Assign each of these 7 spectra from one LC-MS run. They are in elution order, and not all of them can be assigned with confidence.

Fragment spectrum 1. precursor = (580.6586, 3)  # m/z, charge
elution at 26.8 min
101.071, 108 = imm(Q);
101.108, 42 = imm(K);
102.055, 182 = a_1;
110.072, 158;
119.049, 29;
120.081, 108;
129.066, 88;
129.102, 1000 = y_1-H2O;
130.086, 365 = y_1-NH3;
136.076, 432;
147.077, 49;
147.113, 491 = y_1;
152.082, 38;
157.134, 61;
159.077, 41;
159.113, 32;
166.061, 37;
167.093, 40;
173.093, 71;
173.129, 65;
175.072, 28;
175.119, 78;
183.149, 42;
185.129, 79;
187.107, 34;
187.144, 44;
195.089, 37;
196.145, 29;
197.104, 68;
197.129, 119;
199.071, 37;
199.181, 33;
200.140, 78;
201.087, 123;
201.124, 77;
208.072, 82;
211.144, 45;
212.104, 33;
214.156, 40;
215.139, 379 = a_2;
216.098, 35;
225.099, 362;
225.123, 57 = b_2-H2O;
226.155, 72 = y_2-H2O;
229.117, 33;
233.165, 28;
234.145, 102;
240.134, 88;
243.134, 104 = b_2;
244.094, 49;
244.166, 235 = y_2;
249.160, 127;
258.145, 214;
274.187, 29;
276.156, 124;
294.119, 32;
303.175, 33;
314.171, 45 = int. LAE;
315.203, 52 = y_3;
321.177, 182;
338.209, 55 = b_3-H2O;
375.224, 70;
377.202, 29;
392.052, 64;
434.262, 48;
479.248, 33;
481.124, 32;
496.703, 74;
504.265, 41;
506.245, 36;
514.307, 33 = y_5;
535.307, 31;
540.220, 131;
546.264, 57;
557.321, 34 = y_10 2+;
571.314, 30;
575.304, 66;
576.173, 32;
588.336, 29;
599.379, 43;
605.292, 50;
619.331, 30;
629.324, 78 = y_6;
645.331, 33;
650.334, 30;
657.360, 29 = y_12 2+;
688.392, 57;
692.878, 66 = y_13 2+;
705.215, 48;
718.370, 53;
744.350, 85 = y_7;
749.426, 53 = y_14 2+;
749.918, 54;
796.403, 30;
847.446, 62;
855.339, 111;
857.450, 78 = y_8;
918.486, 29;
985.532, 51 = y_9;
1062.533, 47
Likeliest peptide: EILAEAKKLN[+0.9840]DAQAPK
How sure: high, 98%
Modified residues: deamidation on N10 | Chemical formula: C76H130N20O26 | Precursor mass error: +4.3 ppm | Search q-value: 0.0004 | From protein: Immunoglobulin G-binding protein A (spa, P38507) | Location: 312-327

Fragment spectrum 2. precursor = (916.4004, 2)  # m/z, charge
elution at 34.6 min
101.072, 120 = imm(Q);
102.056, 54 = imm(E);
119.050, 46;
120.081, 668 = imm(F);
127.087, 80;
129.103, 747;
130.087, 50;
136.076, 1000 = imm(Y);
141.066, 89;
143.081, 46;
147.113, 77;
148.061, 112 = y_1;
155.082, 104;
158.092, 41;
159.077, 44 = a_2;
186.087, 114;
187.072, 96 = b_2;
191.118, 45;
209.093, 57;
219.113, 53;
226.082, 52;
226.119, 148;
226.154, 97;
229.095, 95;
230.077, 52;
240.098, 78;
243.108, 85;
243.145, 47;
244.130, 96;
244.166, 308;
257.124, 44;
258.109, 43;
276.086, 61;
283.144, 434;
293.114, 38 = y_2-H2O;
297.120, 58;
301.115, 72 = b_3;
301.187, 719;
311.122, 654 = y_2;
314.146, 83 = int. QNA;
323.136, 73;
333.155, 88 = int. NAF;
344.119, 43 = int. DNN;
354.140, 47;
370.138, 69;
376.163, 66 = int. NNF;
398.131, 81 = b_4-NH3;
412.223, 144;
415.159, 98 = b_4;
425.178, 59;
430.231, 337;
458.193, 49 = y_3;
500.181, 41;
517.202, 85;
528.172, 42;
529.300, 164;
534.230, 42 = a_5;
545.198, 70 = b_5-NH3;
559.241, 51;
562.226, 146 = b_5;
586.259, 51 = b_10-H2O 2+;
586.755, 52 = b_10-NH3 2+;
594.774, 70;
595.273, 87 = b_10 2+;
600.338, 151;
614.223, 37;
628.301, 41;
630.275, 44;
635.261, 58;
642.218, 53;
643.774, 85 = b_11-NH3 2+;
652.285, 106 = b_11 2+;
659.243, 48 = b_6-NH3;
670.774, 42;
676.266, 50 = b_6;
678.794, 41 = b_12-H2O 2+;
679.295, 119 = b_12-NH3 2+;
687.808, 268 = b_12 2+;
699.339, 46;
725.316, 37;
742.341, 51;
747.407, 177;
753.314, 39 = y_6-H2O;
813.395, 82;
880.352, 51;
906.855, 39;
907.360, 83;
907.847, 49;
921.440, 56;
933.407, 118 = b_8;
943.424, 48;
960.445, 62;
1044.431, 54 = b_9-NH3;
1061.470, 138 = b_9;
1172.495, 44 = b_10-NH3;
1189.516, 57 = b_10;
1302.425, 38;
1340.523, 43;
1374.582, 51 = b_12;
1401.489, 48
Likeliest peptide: ADNNFNKEQQNAFYE
How sure: high, 99%
Modified residues: none | Chemical formula: C79H110N22O29 | Precursor mass error: +2.9 ppm | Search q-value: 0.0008 | From protein: Immunoglobulin G-binding protein A (spa, P38507) | Location: 154-168 | Peptide ends: one end was not made by the enzyme

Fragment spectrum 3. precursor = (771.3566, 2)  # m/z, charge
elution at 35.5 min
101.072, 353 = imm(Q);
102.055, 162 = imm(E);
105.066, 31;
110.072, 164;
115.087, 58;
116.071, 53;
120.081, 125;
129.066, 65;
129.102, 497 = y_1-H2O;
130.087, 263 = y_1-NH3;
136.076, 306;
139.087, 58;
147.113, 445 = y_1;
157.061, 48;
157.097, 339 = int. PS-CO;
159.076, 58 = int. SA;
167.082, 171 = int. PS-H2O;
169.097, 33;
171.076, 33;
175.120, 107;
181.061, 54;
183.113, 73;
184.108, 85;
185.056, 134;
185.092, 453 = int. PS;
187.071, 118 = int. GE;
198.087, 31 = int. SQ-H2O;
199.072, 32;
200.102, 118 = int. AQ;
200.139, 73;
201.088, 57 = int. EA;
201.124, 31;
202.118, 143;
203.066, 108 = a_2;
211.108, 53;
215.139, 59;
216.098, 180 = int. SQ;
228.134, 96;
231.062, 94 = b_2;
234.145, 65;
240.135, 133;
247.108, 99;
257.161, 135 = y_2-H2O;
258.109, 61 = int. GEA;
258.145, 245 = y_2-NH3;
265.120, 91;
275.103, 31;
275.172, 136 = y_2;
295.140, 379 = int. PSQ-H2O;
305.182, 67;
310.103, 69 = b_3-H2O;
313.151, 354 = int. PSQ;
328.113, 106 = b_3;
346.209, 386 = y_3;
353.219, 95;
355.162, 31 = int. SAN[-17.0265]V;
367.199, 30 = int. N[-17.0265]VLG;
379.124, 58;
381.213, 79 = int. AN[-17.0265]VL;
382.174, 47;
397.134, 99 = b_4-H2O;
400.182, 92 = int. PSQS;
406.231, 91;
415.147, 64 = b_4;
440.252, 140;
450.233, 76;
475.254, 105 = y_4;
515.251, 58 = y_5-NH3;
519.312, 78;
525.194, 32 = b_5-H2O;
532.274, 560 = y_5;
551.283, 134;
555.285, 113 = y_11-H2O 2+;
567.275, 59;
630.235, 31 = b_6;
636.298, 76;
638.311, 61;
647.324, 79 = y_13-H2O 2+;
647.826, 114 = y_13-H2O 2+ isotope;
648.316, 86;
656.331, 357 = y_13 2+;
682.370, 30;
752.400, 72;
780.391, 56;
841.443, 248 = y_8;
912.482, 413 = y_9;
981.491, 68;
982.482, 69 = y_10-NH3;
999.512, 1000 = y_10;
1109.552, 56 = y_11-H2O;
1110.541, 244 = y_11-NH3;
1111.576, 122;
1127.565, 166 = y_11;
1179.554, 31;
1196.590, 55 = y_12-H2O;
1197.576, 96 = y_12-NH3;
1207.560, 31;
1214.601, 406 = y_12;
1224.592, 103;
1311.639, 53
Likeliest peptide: DDPSQSAN[-17.0265]VLGEAQK
How sure: medium, 70%

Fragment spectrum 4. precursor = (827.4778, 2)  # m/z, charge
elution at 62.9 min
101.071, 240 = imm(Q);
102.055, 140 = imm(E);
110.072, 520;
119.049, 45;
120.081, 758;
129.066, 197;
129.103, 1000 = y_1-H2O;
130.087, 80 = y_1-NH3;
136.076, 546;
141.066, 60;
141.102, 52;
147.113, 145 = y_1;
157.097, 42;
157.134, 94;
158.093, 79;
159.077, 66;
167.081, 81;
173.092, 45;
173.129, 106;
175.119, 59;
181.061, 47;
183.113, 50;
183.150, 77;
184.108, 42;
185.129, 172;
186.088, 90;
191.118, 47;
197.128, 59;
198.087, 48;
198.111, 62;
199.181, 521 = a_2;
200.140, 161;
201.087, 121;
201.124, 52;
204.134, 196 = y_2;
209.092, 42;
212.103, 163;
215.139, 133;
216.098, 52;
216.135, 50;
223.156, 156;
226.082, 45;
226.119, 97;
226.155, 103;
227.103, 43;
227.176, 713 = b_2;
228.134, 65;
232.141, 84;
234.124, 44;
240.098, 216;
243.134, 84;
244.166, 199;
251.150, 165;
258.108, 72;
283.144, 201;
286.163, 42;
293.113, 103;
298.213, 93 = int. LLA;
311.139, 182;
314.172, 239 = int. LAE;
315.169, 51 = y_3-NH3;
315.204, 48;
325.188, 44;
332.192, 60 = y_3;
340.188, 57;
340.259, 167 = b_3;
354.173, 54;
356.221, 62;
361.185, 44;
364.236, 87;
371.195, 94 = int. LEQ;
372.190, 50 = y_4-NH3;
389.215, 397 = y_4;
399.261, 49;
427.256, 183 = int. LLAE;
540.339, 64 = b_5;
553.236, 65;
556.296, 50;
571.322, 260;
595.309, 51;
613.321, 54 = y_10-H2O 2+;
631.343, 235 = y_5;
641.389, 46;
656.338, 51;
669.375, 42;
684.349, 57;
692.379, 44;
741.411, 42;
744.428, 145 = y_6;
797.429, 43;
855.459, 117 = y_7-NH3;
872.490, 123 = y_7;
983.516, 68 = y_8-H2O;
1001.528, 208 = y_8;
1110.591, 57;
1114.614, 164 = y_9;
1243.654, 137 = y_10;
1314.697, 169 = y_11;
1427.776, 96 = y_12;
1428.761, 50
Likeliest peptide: ILLAELEQLK[+114.0317]GQGK
How sure: fairly high, 90%
Modified residues: glutarylation on K10 | Chemical formula: C74H128N18O24 | Precursor mass error: +3.7 ppm | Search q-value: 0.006 | From protein: Vimentin (VIM, P08670) | Location: 130-143

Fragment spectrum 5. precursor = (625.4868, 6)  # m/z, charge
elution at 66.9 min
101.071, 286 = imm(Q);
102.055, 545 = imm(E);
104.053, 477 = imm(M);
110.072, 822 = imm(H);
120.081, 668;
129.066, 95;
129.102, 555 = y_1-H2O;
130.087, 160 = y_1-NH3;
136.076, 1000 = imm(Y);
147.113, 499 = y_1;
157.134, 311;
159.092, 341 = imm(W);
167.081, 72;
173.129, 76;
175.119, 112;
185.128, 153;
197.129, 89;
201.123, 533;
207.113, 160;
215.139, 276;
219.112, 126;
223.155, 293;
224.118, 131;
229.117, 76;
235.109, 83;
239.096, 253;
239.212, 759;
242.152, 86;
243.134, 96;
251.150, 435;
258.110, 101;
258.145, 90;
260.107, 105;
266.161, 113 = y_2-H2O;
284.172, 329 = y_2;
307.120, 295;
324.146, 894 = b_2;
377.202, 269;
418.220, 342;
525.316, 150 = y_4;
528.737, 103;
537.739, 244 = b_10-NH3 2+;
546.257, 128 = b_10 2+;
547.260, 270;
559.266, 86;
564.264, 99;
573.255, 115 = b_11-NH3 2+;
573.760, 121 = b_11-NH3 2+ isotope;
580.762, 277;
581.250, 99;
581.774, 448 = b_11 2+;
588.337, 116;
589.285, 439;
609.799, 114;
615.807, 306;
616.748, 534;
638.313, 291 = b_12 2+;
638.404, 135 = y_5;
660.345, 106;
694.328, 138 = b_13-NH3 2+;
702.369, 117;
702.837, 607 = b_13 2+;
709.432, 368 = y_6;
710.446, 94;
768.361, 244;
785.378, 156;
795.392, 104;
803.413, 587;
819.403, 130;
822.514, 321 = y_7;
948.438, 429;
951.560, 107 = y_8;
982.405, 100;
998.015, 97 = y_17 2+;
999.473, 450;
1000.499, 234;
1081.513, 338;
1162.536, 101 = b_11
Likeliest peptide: WHSSARPPGDALELAYADRLEAEMQELAIQLHK via the M+2 peak
How sure: fairly high, 85%
Modified residues: none | Chemical formula: C165H257N47O51S | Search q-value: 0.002 | From protein: Ankyrin repeat and SAM domain-containing protein 3 (ANKS3, Q6ZW76) | Location: 485-517

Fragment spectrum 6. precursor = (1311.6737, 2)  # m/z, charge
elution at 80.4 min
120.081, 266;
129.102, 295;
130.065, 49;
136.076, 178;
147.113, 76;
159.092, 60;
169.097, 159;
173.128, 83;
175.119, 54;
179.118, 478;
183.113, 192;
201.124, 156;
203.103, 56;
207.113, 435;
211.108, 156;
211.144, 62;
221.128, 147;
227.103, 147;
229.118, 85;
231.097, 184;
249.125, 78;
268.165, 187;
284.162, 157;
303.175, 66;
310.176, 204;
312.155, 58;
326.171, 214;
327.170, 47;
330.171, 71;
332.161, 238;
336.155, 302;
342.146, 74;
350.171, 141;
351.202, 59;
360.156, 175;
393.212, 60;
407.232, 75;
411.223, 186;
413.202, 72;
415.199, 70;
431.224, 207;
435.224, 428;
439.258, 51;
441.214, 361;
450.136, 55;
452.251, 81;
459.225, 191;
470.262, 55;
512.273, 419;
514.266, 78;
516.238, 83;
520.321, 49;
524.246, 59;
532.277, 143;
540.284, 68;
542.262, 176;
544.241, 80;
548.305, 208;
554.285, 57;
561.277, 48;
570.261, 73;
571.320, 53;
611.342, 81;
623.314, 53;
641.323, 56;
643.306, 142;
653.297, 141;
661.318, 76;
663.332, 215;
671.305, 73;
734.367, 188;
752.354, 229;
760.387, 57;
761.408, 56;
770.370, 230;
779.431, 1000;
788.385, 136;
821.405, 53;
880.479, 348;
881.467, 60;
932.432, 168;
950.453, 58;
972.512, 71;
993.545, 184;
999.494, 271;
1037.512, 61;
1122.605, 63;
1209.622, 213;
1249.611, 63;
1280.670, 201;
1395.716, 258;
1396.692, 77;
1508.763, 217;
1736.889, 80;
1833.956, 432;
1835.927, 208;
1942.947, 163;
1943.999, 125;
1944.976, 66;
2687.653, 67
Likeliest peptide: unidentified

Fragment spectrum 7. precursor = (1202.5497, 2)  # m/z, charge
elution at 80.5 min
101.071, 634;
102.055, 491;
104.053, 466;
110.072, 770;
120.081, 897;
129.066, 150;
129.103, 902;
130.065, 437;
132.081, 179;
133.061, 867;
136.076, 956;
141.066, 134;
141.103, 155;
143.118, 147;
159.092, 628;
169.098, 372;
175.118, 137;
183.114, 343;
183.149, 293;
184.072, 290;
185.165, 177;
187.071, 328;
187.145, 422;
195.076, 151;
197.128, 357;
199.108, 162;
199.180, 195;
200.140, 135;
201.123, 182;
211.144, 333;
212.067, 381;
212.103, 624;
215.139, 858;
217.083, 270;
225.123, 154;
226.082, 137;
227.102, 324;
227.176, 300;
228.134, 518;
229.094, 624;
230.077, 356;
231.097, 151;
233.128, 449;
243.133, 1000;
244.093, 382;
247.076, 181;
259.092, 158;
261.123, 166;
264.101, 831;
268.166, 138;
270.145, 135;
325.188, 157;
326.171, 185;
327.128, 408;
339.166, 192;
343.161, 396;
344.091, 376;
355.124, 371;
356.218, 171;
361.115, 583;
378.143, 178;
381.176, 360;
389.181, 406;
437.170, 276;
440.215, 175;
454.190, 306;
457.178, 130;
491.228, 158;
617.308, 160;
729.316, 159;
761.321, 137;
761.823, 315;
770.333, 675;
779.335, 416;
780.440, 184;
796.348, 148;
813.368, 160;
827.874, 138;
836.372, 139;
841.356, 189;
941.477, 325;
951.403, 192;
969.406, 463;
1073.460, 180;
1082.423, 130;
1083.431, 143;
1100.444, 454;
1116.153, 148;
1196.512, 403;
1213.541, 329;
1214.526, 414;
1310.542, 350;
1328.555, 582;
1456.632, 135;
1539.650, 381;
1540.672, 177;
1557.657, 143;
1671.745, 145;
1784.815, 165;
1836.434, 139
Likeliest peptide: none found

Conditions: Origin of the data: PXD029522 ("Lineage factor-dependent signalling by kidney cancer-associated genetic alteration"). The sample under study is from Homo sapiens. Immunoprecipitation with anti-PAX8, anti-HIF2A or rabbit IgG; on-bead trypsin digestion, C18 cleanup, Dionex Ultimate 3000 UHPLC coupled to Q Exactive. For digestion, trypsin was used. MS/MS on Q Exactive, fragmentation by HCD.